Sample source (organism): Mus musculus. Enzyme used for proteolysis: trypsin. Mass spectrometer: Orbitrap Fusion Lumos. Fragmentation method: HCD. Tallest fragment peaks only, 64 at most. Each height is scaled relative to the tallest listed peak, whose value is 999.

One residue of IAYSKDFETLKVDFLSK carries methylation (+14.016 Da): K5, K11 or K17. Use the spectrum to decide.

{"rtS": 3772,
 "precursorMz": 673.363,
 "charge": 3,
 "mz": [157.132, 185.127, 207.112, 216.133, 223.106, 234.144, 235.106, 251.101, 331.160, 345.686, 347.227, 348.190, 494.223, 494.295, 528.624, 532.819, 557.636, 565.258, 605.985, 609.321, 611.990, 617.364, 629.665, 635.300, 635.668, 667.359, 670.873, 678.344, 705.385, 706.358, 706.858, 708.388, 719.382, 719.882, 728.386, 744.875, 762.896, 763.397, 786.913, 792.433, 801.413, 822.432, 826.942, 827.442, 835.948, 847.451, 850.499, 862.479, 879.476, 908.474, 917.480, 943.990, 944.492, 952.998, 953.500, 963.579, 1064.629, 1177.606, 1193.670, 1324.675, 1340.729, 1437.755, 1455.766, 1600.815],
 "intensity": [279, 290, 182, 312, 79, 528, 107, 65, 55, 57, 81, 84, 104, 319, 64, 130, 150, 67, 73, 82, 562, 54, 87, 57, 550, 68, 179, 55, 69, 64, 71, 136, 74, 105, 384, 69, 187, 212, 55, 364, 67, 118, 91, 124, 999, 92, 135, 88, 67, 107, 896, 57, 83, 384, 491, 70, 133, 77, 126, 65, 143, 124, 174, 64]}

Localized to K11: IAYSKDFETLK[Methyl]VDFLSK. Judged by y11++ at 670.873, y12++ at 728.386 and y12 at 1455.766, the fit is to K11 and not to K5. y2 at 234.144, y4 at 494.295 and b13++ at 762.896 can be explained by K11 but not by K17.

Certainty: fairly high
Fragment matches: {"y14++": 835.948, "y15++": 917.480, "y15+++": 611.990, "y16+++": 635.668, "y2": 234.144, "y16++ M+1": 953.500, "y16++": 952.998, "y12++": 728.386, "y13++": 792.433, "y4": 494.295, "y2-H2O": 216.133, "b2": 185.127, "a2": 157.132, "b13++ M+1": 763.397, "b13++": 762.896, "AY-CO internal": 207.112, "y11++": 670.873, "y12": 1455.766, "y14+++": 557.636, "y11": 1340.729, "y6": 708.388, "y7": 850.499, "y9": 1064.629, "y9++": 532.819, "y10": 1193.670, "y12-H2O": 1437.755, "y14-NH3++": 827.442, "y15-H2O++": 908.474, "AY internal": 235.106, "y12-H2O++ M+1": 719.882, "YSKD internal": 494.223, "y14-H2O++": 826.942, "b3": 348.190, "y16-NH3++": 944.492, "y5": 609.321, "y3": 347.227, "YS-CO internal": 223.106, "y12-H2O++": 719.382, "y8": 963.579, "b12++": 705.385, "precursor-H2O+++": 667.359, "YS internal": 251.101, "y16-H2O++": 943.990, "b6": 678.344, "b6-NH3++": 331.160}